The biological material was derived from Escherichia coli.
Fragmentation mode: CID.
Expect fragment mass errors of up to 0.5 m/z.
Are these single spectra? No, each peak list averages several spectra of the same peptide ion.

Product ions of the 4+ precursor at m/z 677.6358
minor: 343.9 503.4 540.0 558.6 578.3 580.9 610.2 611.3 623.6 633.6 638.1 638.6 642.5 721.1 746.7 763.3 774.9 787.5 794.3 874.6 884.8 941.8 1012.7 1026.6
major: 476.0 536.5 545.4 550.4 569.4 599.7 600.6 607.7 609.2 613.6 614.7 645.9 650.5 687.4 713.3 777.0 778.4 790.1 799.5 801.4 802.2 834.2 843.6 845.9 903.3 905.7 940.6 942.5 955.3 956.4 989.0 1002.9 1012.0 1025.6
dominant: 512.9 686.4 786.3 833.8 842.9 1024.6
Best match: ETLPPHM[+15.9949]VPVVLLQLPQLPLSANGK
ID confidence: fairly high, 90%
Monoisotopic mass: 2706.5142 Da; Explained intensity: 36%; Backbone bonds with an ion: 6 of 24; Protein match: Enterobactin synthase component F (entF, P11454); Protein's organism: Escherichia coli
Peak assignments:
* 512.9 = y10²⁺
* 569.4 = y11²⁺
* 633.6 = y12²⁺
* 686.4 = y7
* 687.4 = y7 isotope
* 746.7 = y14²⁺
* 777.0 = b14-H2O²⁺
* 786.3 = b14²⁺
* 799.5 = y8
* 842.9 = b15²⁺
* 955.3 = b17²⁺
* 1024.6 = y10
* 1025.6 = y10 isotope